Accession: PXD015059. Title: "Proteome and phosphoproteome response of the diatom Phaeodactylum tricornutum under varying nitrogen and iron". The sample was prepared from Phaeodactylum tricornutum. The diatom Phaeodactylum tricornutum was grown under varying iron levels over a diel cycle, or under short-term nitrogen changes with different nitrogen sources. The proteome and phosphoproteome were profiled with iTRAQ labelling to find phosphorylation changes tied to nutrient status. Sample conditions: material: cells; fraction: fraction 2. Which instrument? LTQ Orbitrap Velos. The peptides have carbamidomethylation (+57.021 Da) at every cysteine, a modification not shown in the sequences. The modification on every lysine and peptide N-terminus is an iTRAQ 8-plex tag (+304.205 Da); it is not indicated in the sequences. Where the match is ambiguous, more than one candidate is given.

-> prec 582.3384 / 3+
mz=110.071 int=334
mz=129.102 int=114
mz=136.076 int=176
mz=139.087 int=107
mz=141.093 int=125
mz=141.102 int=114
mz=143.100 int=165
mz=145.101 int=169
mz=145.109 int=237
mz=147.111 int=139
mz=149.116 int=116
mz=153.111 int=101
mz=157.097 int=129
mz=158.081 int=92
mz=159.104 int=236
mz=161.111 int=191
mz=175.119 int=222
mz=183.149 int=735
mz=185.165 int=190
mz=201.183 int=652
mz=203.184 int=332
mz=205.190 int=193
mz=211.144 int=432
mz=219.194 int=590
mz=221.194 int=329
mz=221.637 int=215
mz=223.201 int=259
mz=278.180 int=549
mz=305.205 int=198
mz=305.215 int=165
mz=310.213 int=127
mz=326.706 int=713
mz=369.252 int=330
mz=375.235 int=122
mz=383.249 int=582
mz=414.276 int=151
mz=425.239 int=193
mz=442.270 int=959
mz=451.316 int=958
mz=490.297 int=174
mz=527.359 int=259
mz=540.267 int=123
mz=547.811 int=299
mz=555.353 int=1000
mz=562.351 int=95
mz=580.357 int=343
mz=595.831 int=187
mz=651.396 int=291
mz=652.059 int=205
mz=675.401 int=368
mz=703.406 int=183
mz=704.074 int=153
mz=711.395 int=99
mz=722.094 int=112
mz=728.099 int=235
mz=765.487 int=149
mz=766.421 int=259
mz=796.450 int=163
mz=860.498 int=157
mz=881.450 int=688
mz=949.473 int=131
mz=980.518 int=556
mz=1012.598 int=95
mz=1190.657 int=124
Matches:
1) HLPIVDDAEK, probability 99%
Mods: only the fixed ones; Precursor error: -2.7 ppm; Backbone bonds with an ion: 9 of 9; Observed mass: 1743.993 Da
Peaks accounted for: y1 at 451.316, y2 at 580.357, y3 at 651.396, y4 at 766.421, y5 at 881.450, y6 at 980.518, y8 at 1190.657, y8 2+ at 595.831, b1 at 442.270, b1 2+ at 221.637, b2 at 555.353, b2 2+ at 278.180, b3 2+ at 326.706, b4 at 765.487, b4 2+ at 383.249, b6 2+ at 490.297, b7 2+ at 547.811, y2-H2O at 562.351, a1 at 414.276, a2 at 527.359, internal LP-CO at 183.149, internal LP at 211.144, internal PIV at 310.213, internal PIVD at 425.239, internal PIVDD at 540.267, Imm-H at 110.071, tag ion at 305.215